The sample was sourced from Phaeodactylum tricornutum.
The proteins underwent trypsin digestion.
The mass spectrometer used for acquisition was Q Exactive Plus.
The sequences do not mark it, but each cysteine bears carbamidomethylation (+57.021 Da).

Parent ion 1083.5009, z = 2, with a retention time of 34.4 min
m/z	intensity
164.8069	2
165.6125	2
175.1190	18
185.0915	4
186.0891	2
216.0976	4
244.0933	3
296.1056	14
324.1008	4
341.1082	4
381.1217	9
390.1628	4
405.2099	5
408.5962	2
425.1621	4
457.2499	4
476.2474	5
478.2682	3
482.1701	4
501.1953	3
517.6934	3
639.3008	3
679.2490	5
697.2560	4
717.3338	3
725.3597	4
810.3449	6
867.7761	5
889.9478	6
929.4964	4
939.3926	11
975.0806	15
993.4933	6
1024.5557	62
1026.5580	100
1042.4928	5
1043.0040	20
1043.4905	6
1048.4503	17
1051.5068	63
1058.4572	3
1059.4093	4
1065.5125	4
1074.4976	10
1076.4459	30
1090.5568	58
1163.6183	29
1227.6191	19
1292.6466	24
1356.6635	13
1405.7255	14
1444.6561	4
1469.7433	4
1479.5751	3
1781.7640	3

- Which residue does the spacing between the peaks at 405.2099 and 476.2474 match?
  They sit 71.0375 apart, and that matches alanine (A) (residue mass 71.0371).

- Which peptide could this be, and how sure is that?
    CYGTSQIEHPGTLM[Oxidation]VATER (0.99)

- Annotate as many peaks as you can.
  y10-CH4SO = 1026.5580, precursor-CH4SO++ = 1051.5068, y10 = 1090.5568, b9 = 1076.4459, y11-CH4SO = 1163.6183, y11 = 1227.6191, y1 = 175.1190, a9 = 1048.4503, a2 = 296.1056, y12 = 1356.6635, b8 = 939.3926, precursor-H2O++ = 1074.4976, b3 = 381.1217, y9 = 993.4933, b7 = 810.3449, y4 = 476.2474, b6-H2O = 679.2490, y3 = 405.2099, b13 = 1444.6561, b6 = 697.2560, b2 = 324.1008, b9-NH3 = 1059.4093, y13 = 1469.7433, b4 = 482.1701

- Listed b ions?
  b2, b3, b4, b6, b7, b8, b9 and b13.

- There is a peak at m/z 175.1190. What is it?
  The ion observed at m/z 175.1190 is y1. It represents the last residue (R), charge 1+.

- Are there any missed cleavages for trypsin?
  Missed cleavages: none.